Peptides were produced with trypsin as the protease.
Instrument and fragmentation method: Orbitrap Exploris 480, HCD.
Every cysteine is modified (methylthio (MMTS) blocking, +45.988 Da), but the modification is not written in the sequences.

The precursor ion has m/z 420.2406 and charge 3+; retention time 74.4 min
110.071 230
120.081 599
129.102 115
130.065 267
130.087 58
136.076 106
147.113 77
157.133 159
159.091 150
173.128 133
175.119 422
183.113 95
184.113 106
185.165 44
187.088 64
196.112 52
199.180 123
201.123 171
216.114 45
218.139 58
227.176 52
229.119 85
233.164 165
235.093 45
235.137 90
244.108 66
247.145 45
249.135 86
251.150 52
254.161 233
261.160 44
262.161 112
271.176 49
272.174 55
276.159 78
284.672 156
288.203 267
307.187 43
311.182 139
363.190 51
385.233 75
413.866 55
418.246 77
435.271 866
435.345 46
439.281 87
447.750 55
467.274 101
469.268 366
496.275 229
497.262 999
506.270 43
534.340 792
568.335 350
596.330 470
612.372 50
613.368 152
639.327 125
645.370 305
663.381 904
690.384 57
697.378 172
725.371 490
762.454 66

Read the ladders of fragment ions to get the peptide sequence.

Precursor (3+) at m/z 420.2406: neutral mass 1257.700 Da.

From the C-terminus, the y series, with water plus one proton (19.018) as its origin:
y1 175.119: +156.101 = R
y2 288.203: +113.084 = L/I
y3 435.271: +147.068 = F
y4 534.340: +99.069 = V
y5 663.381: +129.041 = E
y6 762.454: +99.073 = V
From the end of the y ladder to the whole peptide (MH+): 496.25 = unidentified residues

b series, N-terminal end first, starting from the mass of a proton (1.007):
b2 254.161: +253.154 = a gap, perhaps P + R
b3 311.182: +57.021 = G
b4 497.262: +186.080 = W
b5 596.330: +99.068 = V
b6 725.371: +129.041 = E

Sequence with mass gaps: (253.154 Da)GWVEVFLR. Each L may be isoleucine.

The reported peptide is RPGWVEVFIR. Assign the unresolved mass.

- RP: calculated 253.154, observed 253.154
Its calculated mass is 1257.698 Da, and the precursor gives 1257.700.

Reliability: secure
Annotation:
Imm-F	120.081
Imm-W	159.091
y1+	175.119
internal VE-CO	201.123
internal GW-CO	216.114
y3++	218.139
internal VE	229.119
internal FI-CO	233.164
internal GW	244.108
internal VF	247.145
b4++	249.135
b2+	254.161
internal FI	261.160
y2-NH3+	271.176
y2+	288.203
b3+	311.182
b6++	363.190
y3-NH3+	418.246
y3+	435.271
a4+	469.268
b4+	497.262
y4+	534.340
a5+	568.335
b5+	596.330
y5-H2O+	645.370
y5+	663.381
a6+	697.378
b6+	725.371
y6+	762.454